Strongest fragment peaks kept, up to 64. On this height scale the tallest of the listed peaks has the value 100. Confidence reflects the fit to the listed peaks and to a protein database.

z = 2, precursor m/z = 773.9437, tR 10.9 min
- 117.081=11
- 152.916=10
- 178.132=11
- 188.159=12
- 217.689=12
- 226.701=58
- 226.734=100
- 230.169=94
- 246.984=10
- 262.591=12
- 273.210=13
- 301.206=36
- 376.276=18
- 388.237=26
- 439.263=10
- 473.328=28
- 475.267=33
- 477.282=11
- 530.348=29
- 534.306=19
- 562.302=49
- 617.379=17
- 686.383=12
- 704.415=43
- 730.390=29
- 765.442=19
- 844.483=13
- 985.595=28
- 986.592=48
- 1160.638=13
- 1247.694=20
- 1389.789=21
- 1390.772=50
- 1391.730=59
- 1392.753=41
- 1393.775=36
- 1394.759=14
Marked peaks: 376.276 is y1, 473.328 is y2, 530.348 is y3, 617.379 is y4, 704.415 is y5, 985.595 is y8, 301.206 is b1, 388.237 is b2, 475.267 is b3, 562.302 is b4, 730.390 is b6, 273.210 is a1, 534.306 is a4, 230.169 is cleaved tag
Proposed peptides:
* (+229.16)-ASSSPALSSGPK(+229.16) [99%]
Modifications: a TMT 6/10/11-plex tag on the N-terminus and a TMT 6/10/11-plex tag on K12 | Elemental formula: C61[13C]8H117N15[15N]2O22 | Precursor error: -2.6 ppm | Share of listed intensity explained: 43% | Backbone bonds with an ion: 10 of 11 | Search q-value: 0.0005 | Specificity: one end was not made by the enzyme

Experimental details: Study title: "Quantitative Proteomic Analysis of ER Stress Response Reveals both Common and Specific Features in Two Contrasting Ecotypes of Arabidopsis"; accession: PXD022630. Organism(s): Arabidopsis thaliana. Sample details: material: whole seedlings. enzyme=trypsin. Acquisition: HCD on Q Exactive.